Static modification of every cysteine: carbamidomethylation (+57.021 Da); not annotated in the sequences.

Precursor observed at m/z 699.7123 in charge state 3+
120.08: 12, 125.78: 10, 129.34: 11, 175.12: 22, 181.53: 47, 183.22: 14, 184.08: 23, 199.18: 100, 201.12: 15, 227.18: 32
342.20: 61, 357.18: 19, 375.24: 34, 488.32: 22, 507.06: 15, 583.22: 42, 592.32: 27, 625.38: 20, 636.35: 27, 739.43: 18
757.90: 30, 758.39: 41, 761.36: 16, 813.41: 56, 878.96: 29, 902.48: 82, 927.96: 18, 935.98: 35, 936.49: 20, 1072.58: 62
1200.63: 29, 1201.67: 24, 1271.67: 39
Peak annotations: y1 = 175.12, a2 = 199.18, int(TV) = 201.12, b2 = 227.18, b3 = 342.20, int(DLQ) = 357.18, y3 = 375.24, y4 = 488.32, y10-NH3 2+ = 592.32, y5 = 625.38, y11 2+ = 636.35, y6 = 739.43, y13 2+ = 757.90, y13 2+ iso1 = 758.39, y14-NH3 2+ = 813.41, y7 = 902.48, y16 2+ = 935.98, y9 = 1072.58, y10 = 1200.63, y11 = 1271.67
Match: LIDLQGWAQGIYNHITVR
Assignment confidence: 99%
Calculated mass: 2096.1167 Da
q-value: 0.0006
Neutral mass: 2096.115 Da
Order not shown by the fragments: L4-Q5, G6-W7, G10-I11, T16-V17

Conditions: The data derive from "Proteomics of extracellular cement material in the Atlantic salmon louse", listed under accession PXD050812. Biological source: Lepeophtheirus salmonis. Cement dissected from adult female lice, SDS-PAGE with colloidal Coomassie, 100 kDa band excised, in-gel reduction, alkylation and trypsin digestion; nanoLC C18 Orbitrap Eclipse with FAIMS, DDA. The sample: material: cement (egg string material); time: adult female; extract: SDS-PAGE gel band at 100 kDa. The enzyme used for digestion was trypsin. The peptide ions were fragmented by HCD; the mass spectrometer was Orbitrap Eclipse.